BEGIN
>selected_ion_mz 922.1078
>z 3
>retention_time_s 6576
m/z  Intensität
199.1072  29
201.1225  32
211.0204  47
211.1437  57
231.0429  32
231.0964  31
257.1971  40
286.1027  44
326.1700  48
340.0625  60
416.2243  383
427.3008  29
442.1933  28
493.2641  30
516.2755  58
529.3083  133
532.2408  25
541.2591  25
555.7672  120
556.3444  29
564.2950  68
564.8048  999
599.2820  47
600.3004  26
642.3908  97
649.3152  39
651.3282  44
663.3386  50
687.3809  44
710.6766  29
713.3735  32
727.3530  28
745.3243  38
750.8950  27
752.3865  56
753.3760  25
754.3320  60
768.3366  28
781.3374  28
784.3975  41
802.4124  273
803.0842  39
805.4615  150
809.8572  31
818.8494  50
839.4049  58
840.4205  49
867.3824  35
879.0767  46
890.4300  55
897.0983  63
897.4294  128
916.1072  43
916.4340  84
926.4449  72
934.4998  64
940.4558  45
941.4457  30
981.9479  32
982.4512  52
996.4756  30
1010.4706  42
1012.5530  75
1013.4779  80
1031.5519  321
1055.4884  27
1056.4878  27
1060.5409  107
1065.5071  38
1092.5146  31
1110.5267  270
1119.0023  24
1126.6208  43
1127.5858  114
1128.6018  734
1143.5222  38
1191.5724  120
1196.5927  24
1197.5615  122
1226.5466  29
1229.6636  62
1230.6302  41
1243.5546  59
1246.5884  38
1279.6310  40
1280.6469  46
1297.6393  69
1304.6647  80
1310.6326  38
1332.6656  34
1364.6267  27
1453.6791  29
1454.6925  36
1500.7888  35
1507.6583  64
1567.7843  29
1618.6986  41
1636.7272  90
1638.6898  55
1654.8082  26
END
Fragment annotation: 493.26 y5; 564.30 y6; 651.33 y7; 326.17 y7(2+); 752.39 y8; 839.40 y9; 926.44 y10; 1013.48 y11; 1110.53 y12; 555.77 y12(2+); 1197.56 y13; 599.28 y13(2+); 1310.63 y14; 1454.69 b13; 1567.78 b14; 784.40 b14(2+); 1654.81 b15; 201.12 y2-NH3; 1092.51 y12-H2O; 802.41 y17-H2O(2+); 1279.63 y25-H2O(2+); 286.10 b3-H2O; 1226.55 b11-H2O; 916.11 prec-H2O(3+); 916.43 prec-NH3(3+)
Best hit: TSDPTQ[Deamidated]DLHFTPLLSPSSSTSASSTAK
Confidence: 0.40
Next best: TSDPTQDLHFTPLLSPSSSTSASSTAK via the M+1 peak (0.30)
The 1 Da shift has two readings: isotope or deamidation.

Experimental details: The study covers Homo sapiens and Mus musculus. Enzyme: trypsin. The peptides were measured on Q Exactive.